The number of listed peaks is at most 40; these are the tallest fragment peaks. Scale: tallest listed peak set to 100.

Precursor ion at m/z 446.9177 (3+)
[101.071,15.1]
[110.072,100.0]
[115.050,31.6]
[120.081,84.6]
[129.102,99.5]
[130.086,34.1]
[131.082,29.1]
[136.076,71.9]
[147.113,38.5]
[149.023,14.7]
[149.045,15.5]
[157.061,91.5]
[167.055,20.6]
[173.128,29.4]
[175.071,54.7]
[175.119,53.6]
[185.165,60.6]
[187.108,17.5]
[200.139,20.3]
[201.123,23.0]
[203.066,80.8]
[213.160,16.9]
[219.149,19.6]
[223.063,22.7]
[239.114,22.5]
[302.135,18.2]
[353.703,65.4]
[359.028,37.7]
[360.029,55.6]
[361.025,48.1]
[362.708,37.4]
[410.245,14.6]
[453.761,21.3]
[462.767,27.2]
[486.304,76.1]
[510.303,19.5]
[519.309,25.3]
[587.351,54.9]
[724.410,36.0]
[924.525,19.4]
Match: SDVISLHTPITR (prob. 0.99)
Modified residues: none
Calculated mass: 1337.7303 Da
Error: +0.7 ppm
Order taken from the database: S1-D2, S5-L6, P9-T11
Fragment annotation: 175.119 y1 +R; 486.304 y4 +PIT; 587.351 y5 +T; 724.410 y6 +H; 362.708 y6²⁺; 924.525 y8 +SL; 462.767 y8²⁺; 519.309 y9²⁺ +I; 203.066 b2 +SD; 302.135 b3 +V; 353.703 y6-H2O²⁺; 410.245 y7-H2O²⁺; 453.761 y8-H2O²⁺; 510.303 y9-H2O²⁺; 175.071 a2; 173.128 internal-IS-CO; 185.165 internal-VI-CO; 201.123 internal-IS; 213.160 internal-VI; 239.114 internal-HT; 110.072 imm(H)

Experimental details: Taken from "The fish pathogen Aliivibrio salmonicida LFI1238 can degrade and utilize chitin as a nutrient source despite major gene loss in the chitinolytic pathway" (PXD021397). Derived from Aliivibrio salmonicida LFI1238. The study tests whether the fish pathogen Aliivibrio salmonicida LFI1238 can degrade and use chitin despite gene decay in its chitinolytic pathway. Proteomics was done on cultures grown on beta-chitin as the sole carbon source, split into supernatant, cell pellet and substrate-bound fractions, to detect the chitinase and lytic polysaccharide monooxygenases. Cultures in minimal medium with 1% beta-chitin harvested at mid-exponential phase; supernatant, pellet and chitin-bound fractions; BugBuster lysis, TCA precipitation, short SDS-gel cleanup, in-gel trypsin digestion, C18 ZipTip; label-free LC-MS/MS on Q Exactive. Sample details: strain: LFI1238; medium: minimal medium with 1% beta-chitin as sole carbon source; time: mid-exponential phase. The protease used was trypsin. MS/MS on Q Exactive, fragmentation by HCD.